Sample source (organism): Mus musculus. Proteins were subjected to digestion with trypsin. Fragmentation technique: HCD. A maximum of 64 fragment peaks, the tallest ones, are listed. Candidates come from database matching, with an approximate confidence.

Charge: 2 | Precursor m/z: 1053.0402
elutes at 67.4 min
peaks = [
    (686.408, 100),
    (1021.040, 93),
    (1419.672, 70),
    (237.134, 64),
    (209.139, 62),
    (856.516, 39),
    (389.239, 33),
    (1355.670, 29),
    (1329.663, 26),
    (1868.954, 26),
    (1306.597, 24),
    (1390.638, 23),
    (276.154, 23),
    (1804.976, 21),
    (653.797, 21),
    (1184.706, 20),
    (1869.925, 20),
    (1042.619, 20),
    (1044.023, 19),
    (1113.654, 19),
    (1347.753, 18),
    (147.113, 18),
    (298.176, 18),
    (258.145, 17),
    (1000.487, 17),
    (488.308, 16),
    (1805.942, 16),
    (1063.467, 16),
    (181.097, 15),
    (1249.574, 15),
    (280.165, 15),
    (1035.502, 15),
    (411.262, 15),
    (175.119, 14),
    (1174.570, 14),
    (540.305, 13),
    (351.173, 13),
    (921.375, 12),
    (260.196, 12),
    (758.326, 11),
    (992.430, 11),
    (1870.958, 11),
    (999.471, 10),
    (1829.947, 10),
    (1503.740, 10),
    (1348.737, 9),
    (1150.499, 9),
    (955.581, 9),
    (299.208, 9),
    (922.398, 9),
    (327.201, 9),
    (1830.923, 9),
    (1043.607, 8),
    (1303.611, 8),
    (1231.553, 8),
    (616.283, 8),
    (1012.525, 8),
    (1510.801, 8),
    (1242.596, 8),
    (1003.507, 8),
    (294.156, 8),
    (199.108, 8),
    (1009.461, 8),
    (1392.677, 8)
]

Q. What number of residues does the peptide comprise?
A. 20 residues in total.

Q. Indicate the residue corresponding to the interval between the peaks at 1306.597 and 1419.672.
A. A gap of 113.075 fits leucine or isoleucine (L/I), residue mass 113.084.

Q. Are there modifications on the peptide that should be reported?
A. Yes; oxidation on M6.

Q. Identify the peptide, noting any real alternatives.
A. HVGGPM(+15.99)YYAASVGLPTVLEK (0.99)

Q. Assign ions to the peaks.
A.
147.113  y1
276.154  y2
389.239  y3
488.308  y4
686.408  y6
856.516  y8
955.581  y9
1042.619  y10
1113.654  y11
1184.706  y12
1347.753  y13
1510.801  y14
1868.954  y18
237.134  b2
294.156  b3
351.173  b4
758.326  b7
992.430  b9
1063.467  b10
1150.499  b11
1249.574  b12
1306.597  b13
653.797  b13++
1419.672  b14
1829.947  b18
258.145  y2-H2O
999.471  b10-CH4SO
1231.553  b12-H2O
616.283  b12-H2O++
1242.596  b13-CH4SO
1355.670  b14-CH4SO
209.139  a2
1021.040  parent-CH4SO++
1044.023  parent-H2O++
181.097  int. PT-H2O
199.108  int. PT
280.165  int. PTV-H2O
298.176  int. PTV
411.262  int. LPTV
540.305  int. PTVLE